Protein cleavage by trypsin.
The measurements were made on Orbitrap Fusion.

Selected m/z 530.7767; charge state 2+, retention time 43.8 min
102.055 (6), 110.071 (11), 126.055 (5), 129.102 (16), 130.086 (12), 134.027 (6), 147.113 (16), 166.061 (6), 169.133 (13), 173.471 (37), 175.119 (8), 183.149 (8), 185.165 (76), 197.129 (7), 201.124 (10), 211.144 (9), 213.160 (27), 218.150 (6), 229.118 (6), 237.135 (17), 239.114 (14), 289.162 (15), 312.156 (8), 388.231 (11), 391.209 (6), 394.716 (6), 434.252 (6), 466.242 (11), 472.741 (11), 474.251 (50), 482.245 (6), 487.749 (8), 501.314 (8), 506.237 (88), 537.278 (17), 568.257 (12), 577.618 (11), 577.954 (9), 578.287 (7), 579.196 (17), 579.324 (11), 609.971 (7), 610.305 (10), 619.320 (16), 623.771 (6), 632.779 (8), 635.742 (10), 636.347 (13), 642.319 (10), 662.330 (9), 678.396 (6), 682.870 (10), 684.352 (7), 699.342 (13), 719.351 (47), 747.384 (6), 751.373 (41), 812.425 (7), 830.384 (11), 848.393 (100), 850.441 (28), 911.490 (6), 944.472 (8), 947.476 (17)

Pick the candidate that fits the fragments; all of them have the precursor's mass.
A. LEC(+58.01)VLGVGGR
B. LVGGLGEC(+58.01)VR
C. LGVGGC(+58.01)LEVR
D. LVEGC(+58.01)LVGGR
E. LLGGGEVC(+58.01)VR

LVEGC(+58.01)LVGGR, listed as D. Matches (b and y ions) = 4 for A, 4 for B, 2 for C, 8 for D and 2 for E.

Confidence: 0.99
Peak identities: 102.055 = imm E, 175.119 = y1, 185.165 = a2, 213.160 = b2, 289.162 = y3, 388.231 = y4, 501.314 = y5, 662.330 = y6, 719.351 = y7, 830.384 = y8-H2O, 848.393 = y8